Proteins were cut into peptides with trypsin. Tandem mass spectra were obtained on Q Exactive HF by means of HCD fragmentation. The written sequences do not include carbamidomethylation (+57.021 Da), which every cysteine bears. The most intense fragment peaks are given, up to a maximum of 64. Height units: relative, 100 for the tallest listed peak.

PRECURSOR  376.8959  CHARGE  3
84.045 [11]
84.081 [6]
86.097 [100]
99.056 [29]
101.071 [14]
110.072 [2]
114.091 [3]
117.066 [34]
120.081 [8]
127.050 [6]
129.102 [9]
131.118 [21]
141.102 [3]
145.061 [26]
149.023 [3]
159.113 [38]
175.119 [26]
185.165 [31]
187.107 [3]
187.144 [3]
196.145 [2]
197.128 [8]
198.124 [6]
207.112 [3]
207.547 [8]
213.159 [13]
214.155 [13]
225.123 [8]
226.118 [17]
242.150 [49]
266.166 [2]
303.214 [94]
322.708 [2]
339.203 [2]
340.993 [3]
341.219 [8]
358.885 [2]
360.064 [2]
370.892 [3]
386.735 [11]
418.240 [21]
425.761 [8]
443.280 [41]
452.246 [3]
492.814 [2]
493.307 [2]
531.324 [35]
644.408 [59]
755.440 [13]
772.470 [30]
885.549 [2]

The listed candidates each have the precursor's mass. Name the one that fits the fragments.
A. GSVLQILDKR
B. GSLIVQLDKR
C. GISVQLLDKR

Candidate A.

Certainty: 99%
Fragment assignments: imm Q-NH3 84.045, imm K-NH3 84.081, imm L/I 86.097, imm Q 101.071, a2 117.066, b2-H2O 127.050, b2 145.061, SV-CO internal 159.113, y1 175.119, VL-CO internal 185.165, SV internal 187.107, VL internal 213.159, LQ-CO internal 214.155, b3-H2O 226.118, LQ internal 242.150, y4++ 266.166, y2 303.214, y5++ 322.708, b4-H2O 339.203, VLQ internal 341.219, prec-H2O+++ 370.892, y6++ 386.735, y3 418.240, y7++ 443.280, y8++ 492.814, y4 531.324, y5 644.408, y6-NH3 755.440, y6 772.470, y7 885.549